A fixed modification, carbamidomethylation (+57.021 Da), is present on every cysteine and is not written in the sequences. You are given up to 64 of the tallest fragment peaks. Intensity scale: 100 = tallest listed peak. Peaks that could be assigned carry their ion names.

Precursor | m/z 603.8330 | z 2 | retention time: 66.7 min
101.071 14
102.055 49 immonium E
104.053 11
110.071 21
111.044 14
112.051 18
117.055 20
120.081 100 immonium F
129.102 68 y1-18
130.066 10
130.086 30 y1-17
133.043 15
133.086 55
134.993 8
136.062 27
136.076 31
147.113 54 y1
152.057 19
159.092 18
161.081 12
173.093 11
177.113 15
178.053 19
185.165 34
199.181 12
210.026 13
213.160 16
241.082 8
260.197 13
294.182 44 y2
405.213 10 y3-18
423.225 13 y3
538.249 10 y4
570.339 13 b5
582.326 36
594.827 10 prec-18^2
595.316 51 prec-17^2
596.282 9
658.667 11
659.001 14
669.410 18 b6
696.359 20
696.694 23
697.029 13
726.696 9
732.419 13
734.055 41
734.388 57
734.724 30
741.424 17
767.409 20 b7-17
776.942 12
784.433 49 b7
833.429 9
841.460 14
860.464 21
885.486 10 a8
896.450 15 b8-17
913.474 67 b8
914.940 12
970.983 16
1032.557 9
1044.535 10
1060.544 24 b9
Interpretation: [Carbamyl]-RLGSLVDEFK, 30% or something unlisted, 70%
Measured neutral mass: 1205.651 Da

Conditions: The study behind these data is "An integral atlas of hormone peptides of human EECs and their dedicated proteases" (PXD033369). This sample is of Homo sapiens origin. The sample: genotype: PCSK1 and PCSK2 double knockout. Enzyme: trypsin. Instrument of acquisition: Orbitrap Exploris 480.